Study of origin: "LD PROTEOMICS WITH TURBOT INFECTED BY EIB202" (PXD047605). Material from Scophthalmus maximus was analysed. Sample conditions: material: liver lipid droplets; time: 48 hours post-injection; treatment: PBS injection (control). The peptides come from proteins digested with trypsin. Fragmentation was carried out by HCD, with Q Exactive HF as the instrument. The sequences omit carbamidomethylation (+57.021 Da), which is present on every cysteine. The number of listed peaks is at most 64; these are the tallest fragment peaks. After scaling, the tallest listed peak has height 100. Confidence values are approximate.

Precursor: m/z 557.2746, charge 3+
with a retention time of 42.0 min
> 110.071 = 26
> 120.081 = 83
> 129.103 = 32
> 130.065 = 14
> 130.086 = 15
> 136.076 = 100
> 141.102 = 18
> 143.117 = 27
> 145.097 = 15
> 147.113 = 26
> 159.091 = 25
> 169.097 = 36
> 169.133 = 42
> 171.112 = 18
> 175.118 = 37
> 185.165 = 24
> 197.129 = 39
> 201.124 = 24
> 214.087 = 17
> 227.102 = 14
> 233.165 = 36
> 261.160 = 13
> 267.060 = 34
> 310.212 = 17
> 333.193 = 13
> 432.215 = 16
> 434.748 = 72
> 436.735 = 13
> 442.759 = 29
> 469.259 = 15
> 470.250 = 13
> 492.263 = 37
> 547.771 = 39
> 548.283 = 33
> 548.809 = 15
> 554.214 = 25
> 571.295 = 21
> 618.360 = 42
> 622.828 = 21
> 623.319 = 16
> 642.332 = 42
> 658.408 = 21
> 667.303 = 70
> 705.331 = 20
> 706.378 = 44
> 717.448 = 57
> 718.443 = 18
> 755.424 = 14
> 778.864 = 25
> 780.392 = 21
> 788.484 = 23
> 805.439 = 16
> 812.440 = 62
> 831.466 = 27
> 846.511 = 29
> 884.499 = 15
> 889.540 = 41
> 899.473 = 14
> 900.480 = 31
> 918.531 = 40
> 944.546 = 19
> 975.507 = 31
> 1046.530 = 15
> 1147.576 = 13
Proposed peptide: IFM(ox)DTAYGLATHWK (0.99)
Mods: oxidation on M3 | Elemental formula: C78H112N18O21S | Theoretical neutral mass: 1668.7970 Da | Precursor mass error: +3.0 ppm | Bonds covered: 12 of 13 | Measured neutral mass: 1668.802 Da
Identified fragments: imm. H 110.071, imm. F 120.081, y1-18 129.103, y1-17 130.086, imm. Y 136.076, y1 147.113, imm. W 159.091, a2 233.165, b2 261.160, y2 333.193, y3 470.250, y4 571.295, y5 642.332, y12^2 705.331, y6 755.424, y13^2 778.864, y7 812.440, y8 975.507, y9 1046.530, y10 1147.576
Apparently also in the isolation window: HTGEEIITAGSLTVIK (3+), giving b6 667.303, y7 717.448, b7 780.392, y8 788.484, y9 889.540